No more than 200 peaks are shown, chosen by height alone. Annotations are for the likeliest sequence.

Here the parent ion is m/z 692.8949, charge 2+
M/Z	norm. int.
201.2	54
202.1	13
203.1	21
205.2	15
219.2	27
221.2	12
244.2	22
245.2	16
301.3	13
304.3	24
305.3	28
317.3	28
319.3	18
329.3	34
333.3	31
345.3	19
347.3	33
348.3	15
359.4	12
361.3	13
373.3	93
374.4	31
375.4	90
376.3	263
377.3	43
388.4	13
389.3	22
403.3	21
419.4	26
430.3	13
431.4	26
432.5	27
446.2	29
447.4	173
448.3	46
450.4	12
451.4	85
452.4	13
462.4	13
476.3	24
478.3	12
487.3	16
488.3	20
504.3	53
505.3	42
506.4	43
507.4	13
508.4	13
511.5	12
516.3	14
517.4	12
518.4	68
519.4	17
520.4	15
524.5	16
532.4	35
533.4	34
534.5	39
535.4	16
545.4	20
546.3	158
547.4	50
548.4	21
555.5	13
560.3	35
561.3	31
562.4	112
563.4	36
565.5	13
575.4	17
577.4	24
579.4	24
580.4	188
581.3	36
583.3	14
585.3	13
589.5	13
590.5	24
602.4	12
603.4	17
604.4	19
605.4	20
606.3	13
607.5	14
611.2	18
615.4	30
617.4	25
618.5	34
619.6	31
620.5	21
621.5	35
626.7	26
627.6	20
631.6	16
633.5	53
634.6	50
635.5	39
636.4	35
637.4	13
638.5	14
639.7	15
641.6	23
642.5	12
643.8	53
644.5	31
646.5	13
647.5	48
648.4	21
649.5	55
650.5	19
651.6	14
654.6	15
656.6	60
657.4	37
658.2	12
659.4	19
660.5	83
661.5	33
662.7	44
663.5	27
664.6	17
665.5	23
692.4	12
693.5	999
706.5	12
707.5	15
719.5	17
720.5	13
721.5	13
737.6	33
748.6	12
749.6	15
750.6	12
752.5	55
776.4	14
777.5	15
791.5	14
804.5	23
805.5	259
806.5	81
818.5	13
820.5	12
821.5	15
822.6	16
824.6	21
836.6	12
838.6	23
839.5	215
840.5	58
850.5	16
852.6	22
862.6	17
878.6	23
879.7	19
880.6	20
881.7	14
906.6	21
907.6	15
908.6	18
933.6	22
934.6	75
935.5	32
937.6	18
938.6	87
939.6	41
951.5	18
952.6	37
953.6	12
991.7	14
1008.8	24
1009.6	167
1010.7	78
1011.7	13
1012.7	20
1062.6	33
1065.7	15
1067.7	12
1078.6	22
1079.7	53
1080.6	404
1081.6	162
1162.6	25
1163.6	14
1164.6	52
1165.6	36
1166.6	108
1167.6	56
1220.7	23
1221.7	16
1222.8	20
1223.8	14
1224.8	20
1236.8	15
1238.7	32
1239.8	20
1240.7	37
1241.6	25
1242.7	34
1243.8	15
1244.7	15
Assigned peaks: 376.3 -> b1, 805.5 -> b6, 839.5 -> y5, 580.4 -> y2, 447.4 -> b2, 1009.6 -> y7, 546.3 -> b3, 938.6 -> y6, 451.4 -> y1, 806.5 -> b6 13C, 1010.7 -> y7 13C, 934.6 -> b7, 518.4 -> a3, 840.5 -> y5 13C, 752.5 -> y4, 633.5 -> b4, 547.4 -> b3 13C, 448.3 -> b2 13C, 377.3 -> b1 13C, 939.6 -> y6 13C, 581.3 -> y2 13C, 935.5 -> b7 13C, 615.4 -> b4-H2O, 821.5 -> y5-H2O, 452.4 -> y1 13C
Possible peptides:
1. [iTRAQ8plex]-AAVSGDEK[iTRAQ8plex] (0.98)
Monoisotopic mass: 1383.7819 Da
Precursor error: -4.8 ppm
Explained intensity: 29%
Stretches of unproven order: G5-D6

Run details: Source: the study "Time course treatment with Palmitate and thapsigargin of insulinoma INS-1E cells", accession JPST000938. organism=Rattus rattus. Experimental condition: material: INS-1E insulinoma cells; strain: INS-1E. Digestion protease: trypsin. Instrument: LTQ Orbitrap Velos, CID. Expect fragment mass errors of up to 0.5 m/z.